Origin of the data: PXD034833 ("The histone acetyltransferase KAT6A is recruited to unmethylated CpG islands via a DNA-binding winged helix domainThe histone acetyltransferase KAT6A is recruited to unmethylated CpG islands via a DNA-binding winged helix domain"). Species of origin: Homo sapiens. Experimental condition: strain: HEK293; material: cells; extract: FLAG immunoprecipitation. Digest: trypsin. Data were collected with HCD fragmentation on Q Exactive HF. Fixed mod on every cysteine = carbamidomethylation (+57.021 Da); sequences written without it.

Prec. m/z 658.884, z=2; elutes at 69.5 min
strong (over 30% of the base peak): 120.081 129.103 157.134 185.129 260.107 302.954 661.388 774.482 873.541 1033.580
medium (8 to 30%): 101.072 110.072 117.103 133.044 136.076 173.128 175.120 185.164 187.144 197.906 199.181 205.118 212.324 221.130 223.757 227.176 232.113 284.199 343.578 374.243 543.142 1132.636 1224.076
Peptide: ALVCVLSSLNIK [0.99]
Modifications: only the fixed ones; Molecular formula: C58H105N15O17S; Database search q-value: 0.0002; Protein: DBF4-type zinc finger-containing protein 2 (ZDBF2, Q9HCK1); Protein positions: 2007-2018; Taxon: Homo sapiens
Fragment matches: 374.243 (y3), 661.388 (y6), 774.482 (y7), 873.541 (y8), 1033.580 (y9), 1132.636 (y10), 185.129 (b2), 284.199 (b3), 129.103 (y1-H2O), 157.134 (a2), 232.113 (internal VC-CO), 260.107 (internal VC), 133.044 (imm(C(cam)))